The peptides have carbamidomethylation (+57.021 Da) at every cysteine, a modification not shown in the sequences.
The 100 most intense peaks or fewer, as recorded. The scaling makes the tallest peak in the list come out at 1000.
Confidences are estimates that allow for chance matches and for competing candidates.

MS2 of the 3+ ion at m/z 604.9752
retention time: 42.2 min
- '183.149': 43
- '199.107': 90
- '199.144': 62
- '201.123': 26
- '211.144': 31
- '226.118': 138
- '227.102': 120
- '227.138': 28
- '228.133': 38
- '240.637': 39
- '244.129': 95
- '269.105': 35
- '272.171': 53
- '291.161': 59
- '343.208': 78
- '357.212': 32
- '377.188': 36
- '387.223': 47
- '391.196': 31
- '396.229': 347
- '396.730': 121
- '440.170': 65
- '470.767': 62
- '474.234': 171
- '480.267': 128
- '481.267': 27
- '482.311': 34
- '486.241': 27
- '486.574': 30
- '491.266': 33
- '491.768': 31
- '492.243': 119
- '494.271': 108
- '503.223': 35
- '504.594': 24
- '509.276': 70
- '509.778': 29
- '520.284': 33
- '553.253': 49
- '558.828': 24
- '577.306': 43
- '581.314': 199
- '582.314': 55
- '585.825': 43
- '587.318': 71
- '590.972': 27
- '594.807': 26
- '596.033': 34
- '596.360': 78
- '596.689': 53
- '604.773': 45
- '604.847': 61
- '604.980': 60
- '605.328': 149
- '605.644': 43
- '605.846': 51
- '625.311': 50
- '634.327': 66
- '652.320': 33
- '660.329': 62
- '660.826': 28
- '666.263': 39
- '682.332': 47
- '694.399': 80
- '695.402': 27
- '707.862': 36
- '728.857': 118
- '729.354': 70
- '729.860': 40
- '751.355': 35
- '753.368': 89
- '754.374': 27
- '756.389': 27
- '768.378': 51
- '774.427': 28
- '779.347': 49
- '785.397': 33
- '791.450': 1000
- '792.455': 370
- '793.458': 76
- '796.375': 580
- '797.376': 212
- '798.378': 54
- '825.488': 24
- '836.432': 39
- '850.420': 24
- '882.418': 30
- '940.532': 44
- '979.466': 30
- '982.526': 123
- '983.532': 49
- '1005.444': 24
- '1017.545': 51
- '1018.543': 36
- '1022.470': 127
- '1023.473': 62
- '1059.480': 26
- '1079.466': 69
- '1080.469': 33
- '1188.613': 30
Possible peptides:
1. [+43.0058]-TVIHMGNPEPLTHAPR (prob. 99%)
PTMs: carbamylation on the N-terminus
Precursor error: -3.5 ppm
Intensity explained: 71%
Source protein: Zinc finger protein-like 1 (ZFPL1, O95159)
Species: Homo sapiens
Neutral mass: 1811.904 Da
Residues whose order the peaks leave open: T1-V2, P8-E9, P15-R16
Labelled peaks: 272.17 [y2] | 343.21 [y3] | 480.27 [y4] | 240.64 [y4++] | 581.31 [y5] | 291.16 [y5++] | 694.40 [y6] | 791.45 [y7] | 396.23 [y7++] | 1017.55 [y9] | 509.28 [y9++] | 1188.61 [y11] | 594.81 [y11++] | 660.33 [y12++] | 728.86 [y13++] | 486.24 [y13+++] | 785.40 [y14++] | 244.13 [b2] | 357.21 [b3] | 494.27 [b4] | 625.31 [b5] | 682.33 [b6] | 796.38 [b7] | 1022.47 [b9] | 774.43 [y7-NH3] | 387.22 [y7-H2O++] | 226.12 [b2-H2O] | 779.35 [b7-NH3] | 1005.44 [b9-NH3] | 503.22 [b9-NH3++] | 768.38 [a7] | 604.98 [prec+++] | 183.15 [int(PL-CO)] | 199.11 [int(PE-CO)] | 211.14 [int(PL)] | 227.10 [int(PE)] | 269.11 [int(HM)] | 440.17 [int(HMGN)] | 520.28 [int(PLTHA)] | 396.73 [y7++ M+1] | 481.27 [y4 M+1] | 486.57 [y13+++ M+1] | 509.78 [y9++ M+1] | 582.31 [y5 M+1] | 660.83 [y12++ M+1] | 695.40 [y6 M+1] | 729.35 [y13++ M+1] | 729.86 [y13++ M+2] | 792.46 [y7 M+1] | 793.46 [y7 M+2] | 797.38 [b7 M+1] | 798.38 [b7 M+2] | 1018.54 [y9 M+1] | 1023.47 [b9 M+1]

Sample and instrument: The sample was obtained from Homo sapiens. Experimental condition: strain: BT-474; material: cultured breast cancer cells; extract: full proteome, hydrophilic strong anion exchange fractionation; fraction: 4. Precursor fragmentation: HCD.